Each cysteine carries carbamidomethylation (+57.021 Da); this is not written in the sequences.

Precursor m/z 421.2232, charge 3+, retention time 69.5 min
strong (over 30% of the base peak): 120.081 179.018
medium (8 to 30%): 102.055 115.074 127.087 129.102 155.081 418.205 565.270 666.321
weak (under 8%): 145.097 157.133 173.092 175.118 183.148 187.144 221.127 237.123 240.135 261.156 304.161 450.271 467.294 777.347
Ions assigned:
ion	m/z
y1	175.118
y2	304.161
y3	418.205
y4	565.270
y5	666.321
b4	467.294
y6-H2O	777.347
b2-NH3	240.135
b2-H2O^2+	120.081
b4-NH3	450.271
E immonium	102.055
Proposed sequence: KQPLETFNER
Estimated confidence: 99%
Modified residues: none
Formula: C55H88N16O18
Error: +1.2 ppm
Intensity explained: 39%
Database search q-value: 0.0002
Protein match: Glycine--tRNA ligase beta subunit (glyS, Q88RR9)
Location: 334-343
Organism: Pseudomonas putida
Measured neutral mass: 1260.648 Da
Order taken from the database: K1-L4

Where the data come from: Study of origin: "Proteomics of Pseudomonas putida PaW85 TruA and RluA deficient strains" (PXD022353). Origin (species): Pseudomonas putida KT2440. The sample: strain: PaW85 (KT2440 isogenic); material: whole cells; genotype: truA deletion; medium: M9 glucose + casamino acids; time: mid-log phase. Digestion was done with trypsin. Instrument: LTQ Orbitrap XL.